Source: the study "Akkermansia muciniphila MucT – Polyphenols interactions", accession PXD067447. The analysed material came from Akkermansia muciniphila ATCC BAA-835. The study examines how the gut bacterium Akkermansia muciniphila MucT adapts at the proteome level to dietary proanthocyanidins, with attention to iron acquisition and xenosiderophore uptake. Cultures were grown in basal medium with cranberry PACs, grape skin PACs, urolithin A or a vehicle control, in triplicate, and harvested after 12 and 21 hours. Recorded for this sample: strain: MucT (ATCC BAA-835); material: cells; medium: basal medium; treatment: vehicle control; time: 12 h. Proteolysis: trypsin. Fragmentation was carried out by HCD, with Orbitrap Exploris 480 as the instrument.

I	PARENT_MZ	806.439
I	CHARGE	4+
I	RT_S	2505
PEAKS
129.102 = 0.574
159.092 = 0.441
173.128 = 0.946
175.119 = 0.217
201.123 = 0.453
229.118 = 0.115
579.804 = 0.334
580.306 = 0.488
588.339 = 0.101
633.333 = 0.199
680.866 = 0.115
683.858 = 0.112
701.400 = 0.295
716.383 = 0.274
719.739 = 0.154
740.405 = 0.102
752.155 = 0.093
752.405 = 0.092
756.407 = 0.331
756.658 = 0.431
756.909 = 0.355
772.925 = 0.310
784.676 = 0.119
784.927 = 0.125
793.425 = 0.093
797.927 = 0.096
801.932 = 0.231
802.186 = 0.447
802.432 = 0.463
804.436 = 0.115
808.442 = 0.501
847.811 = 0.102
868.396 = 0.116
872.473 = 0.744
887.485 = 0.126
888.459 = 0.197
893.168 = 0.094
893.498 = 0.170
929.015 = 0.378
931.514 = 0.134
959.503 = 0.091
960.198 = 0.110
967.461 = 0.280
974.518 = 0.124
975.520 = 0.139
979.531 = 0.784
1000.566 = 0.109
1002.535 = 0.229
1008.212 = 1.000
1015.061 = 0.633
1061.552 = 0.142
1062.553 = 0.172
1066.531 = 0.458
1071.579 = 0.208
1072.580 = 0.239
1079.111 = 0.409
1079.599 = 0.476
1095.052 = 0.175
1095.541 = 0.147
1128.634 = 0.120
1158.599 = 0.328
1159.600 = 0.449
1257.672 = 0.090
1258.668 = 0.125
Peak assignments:
- 175.119: y1 +R
- 701.400: y6
- 680.866: y12++
- 716.383: y13++ +A
- 772.925: y14++ +L
- 808.442: y15++ +A
- 872.473: y16++ +Q
- 929.015: y17++ +L
- 979.531: y18++ +T
- 1015.061: y19++ +A
- 1079.111: y20++ +K
- 719.739: y20+++
- 1128.634: y21++ +V
- 893.168: y25+++
- 960.198: y27+++ +SN
- 1008.212: y29+++ +GS
- 756.407: y29++++
- 784.676: y30++++ +L
- 201.123: b2 +SL
- 868.396: b9
- 967.461: b10 +V
- 1066.531: b11 +V
- 633.333: b13++ +KA
- 683.858: b14++ +T
- 740.405: b15++ +L
- 804.436: b16++ +Q
- 975.520: b20++
- 887.485: b18-H2O++
- 173.128: a2
- 801.932: p-H2O++++
- 802.186: p-NH3++++
- 756.658: y29++++ isotope
- 756.909: y29++++ 2nd isotope
- 784.927: y30++++ isotope
- 802.432: p-NH3++++ isotope
- 893.498: y25+++ isotope
Best candidate: SLGSSNHANVVKATLQALASLRTSDQVLADR - secure, 99%
Bonds covered: 18 of 30
Protein: Small ribosomal subunit protein uS5 (rpsE, B2UQM7)
Species: Akkermansia muciniphila
Precursor neutral mass: 3221.727 Da